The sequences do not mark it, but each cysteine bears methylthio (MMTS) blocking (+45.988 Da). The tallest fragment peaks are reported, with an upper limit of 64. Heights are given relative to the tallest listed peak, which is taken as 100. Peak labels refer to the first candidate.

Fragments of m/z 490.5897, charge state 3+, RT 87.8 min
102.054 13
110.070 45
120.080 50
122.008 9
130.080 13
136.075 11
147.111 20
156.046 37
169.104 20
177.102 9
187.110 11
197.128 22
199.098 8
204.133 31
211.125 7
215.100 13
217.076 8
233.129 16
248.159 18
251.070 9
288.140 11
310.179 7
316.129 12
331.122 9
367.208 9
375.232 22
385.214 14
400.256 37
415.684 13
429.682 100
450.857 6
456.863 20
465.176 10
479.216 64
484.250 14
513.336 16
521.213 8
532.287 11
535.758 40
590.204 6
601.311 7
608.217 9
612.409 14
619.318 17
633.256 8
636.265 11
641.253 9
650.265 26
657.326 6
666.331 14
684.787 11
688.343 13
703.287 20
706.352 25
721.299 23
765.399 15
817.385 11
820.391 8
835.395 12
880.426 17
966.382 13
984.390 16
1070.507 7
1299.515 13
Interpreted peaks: 110.070 [imm H], 147.111 [y(1)], 187.110 [y(2)-NH3], 197.128 [internal-PV], 204.133 [y(2)], 375.232 [y(7)++], 400.256 [y(4)], 429.682 [b(7)++], 479.216 [b(8)++], 513.336 [y(5)], 535.758 [b(9)++], 590.204 [b(5)-H2O], 608.217 [b(5)], 612.409 [y(6)], 703.287 [b(6)-H2O], 721.299 [b(6)], 1070.507 [b(9)]
Leading candidate: HTMESLHVIPVGK with a sodium ion in place of a proton (+21.982 Da); the site is not settled [0.90]
Neutral mass: 1468.747 Da

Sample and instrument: Source organism: Heligmosomoides polygyrus bakeri. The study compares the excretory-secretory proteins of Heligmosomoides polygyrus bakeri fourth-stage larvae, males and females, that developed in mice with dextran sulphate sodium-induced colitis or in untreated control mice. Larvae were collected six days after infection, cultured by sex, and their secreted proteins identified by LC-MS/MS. Experimental condition: material: excretory-secretory products; time: L4 stage (6 days post infection). Proteins were subjected to digestion with trypsin. Acquired on LTQ Orbitrap Elite.